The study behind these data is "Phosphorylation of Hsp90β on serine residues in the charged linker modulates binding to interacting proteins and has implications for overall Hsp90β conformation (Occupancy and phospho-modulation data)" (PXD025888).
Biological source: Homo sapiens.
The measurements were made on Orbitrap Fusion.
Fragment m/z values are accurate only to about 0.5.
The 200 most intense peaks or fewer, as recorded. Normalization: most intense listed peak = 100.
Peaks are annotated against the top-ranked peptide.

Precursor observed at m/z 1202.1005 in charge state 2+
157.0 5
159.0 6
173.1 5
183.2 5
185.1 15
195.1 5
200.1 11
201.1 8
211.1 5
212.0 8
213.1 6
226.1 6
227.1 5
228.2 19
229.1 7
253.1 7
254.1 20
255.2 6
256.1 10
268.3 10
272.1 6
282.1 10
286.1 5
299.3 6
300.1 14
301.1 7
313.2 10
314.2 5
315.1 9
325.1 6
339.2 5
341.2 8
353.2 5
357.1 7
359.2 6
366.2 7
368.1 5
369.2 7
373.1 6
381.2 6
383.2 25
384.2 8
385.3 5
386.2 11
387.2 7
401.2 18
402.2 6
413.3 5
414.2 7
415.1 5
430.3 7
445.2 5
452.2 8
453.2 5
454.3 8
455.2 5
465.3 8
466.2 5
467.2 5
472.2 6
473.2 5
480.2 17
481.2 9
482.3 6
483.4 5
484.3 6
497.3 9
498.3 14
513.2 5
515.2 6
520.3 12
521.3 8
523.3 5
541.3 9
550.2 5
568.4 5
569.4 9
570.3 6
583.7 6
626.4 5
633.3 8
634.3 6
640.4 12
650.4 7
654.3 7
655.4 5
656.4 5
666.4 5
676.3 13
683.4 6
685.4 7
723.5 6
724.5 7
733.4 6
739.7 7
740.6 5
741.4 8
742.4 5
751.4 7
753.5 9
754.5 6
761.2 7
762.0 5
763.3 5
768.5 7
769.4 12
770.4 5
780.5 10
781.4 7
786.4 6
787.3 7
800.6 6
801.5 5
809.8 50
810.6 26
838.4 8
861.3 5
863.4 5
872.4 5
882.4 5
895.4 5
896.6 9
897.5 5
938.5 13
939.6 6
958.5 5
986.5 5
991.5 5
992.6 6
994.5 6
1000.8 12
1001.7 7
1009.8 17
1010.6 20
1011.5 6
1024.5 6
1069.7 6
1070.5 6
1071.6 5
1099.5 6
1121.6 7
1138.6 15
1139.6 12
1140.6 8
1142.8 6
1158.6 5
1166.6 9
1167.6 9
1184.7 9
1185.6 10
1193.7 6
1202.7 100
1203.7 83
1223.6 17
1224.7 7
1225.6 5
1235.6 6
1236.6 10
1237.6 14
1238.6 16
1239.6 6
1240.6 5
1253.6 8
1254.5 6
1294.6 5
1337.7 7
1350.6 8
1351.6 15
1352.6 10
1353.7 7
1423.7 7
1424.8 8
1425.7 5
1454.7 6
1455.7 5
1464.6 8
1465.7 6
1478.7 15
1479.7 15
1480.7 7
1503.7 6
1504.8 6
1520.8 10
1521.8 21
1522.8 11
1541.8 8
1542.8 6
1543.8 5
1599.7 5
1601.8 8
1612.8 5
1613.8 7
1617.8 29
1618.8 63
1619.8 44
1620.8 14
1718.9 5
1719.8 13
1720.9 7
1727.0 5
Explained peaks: 159.0 b2, 254.1 b3-H2O, 268.3 y2, 272.1 b3, 368.1 b4-H2O, 369.2 b4-NH3, 383.2 y3, 384.2 y3 isotope, 386.2 b4, 465.3 b5-H2O, 520.3 y4, 633.3 y5, 685.4 b7, 769.4 b8-NH3, 770.4 b8-NH3 isotope, 780.5 y6, 786.4 b8, 809.8 y14 2+, 895.4 y7, 1024.5 y8, 1138.6 y9, 1139.6 y9 isotope, 1166.6 b12, 1237.6 y10, 1423.7 y12, 1520.8 y13, 1599.7 y14-H2O, 1617.8 y14, 1718.9 y15
Peptide candidates:
* ASLNPSDTPPSVVNEDFLHDLK[Label:13C(6)15N(2)] (confidence 99%)
Modified residues: a heavy SILAC label on K22; Precursor error: +0.8 ppm; Cleavages seen: 16 of 21; From protein: Alkyldihydroxyacetonephosphate synthase, peroxisomal (AGPS, O00116); Residues: 148-169; Taxon: Homo sapiens